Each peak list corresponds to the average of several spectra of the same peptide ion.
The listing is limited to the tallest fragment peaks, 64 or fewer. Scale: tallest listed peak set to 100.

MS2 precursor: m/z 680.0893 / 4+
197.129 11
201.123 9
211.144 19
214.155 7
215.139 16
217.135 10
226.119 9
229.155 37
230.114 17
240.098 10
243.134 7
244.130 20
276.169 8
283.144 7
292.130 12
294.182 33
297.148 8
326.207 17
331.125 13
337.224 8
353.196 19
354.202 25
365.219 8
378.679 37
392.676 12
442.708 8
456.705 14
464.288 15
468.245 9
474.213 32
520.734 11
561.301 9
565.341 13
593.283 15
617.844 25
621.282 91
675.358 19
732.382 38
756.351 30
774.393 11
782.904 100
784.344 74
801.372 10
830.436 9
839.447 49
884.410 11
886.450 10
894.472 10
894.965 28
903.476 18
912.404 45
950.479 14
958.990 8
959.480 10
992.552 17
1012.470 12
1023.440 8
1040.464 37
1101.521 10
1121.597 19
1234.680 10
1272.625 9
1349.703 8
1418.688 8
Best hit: MRGEFYQQLTNDLETARAEGLFK (high)
Elemental formula: C119H185N33O38S; Calculated mass: 2716.3279 Da; Intensity explained: 71%; Cleavages seen: 13 of 22; Taxon: Escherichia coli; Residues whose order the peaks leave open: M1-E4, T15-E19, G20-L21, F22-K23
Peak labels: internal-LT-H2O = 197.129; internal-LT = 215.139; internal-LE = 243.134; y2-H2O+ = 276.169; internal-YQ = 292.130; y2+ = 294.182; internal-TND = 331.125; b6++ = 392.676; b7++ = 456.705; y4+ = 464.288; b4+ = 474.213; b8++ = 520.734; y10++ = 561.301; a5+ = 593.283; y11++ = 617.844; b5+ = 621.282; y12++ = 675.358; y13++ = 732.382; a6+ = 756.351; y14-NH3++ = 774.393; y14++ = 782.904; b6+ = 784.344; y15-H2O++ = 830.436; y15++ = 839.447; a7+ = 884.410; y16-H2O++ = 894.472; y16-NH3++ = 894.965; y16++ = 903.476; b7+ = 912.404; y17-NH3++ = 958.990; y17-NH3++ isotope = 959.480; y9+ = 992.552; a8+ = 1012.470; b8-NH3+ = 1023.440; b8+ = 1040.464; y10+ = 1121.597; y11+ = 1234.680; y12+ = 1349.703

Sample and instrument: The sample was taken from Escherichia coli. Tandem mass spectra were obtained by HCD.